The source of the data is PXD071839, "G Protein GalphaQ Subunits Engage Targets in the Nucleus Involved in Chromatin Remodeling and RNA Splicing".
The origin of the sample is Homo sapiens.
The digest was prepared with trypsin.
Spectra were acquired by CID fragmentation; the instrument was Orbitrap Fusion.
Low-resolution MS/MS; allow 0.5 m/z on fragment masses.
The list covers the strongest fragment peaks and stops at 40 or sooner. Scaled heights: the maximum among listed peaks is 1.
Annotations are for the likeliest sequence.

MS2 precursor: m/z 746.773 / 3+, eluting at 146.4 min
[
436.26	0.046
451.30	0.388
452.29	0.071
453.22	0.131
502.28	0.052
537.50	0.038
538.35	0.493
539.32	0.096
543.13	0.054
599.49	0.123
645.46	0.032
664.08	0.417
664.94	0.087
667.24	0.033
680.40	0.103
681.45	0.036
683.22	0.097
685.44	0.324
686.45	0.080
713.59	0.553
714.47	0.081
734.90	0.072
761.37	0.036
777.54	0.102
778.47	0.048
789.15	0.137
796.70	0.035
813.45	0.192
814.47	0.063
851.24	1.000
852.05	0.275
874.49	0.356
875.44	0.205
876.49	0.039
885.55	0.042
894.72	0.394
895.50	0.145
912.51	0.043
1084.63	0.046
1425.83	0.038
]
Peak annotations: 451.30 is y1 | 538.35 is y2 | 685.44 is y3 | 813.45 is y4 | 912.51 is y5 | 683.22 is y9^2+ | 789.15 is y11^2+ | 436.26 is b1 | 761.37 is b4 | 874.49 is b5 | 1084.63 is b7 | 599.49 is b8^2+ | 664.08 is b9^2+ | 1425.83 is b10 | 713.59 is b10^2+ | 777.54 is b11^2+ | 851.24 is b12^2+ | 894.72 is b13^2+ | 885.55 is b13-18^2+ | 452.29 is y1 isotope | 539.32 is y2 isotope | 686.45 is y3 isotope | 814.47 is y4 isotope | 875.44 is b5 isotope
Proposed sequence: (tmtpro)-MPEVIPILEVQFSK(tmtpro)
Assignment confidence: confident, 99%
Modifications: a TMTpro tag on the N-terminus and a TMTpro tag on K14
Taxon: Homo sapiens
Measured neutral mass: 2237.297 Da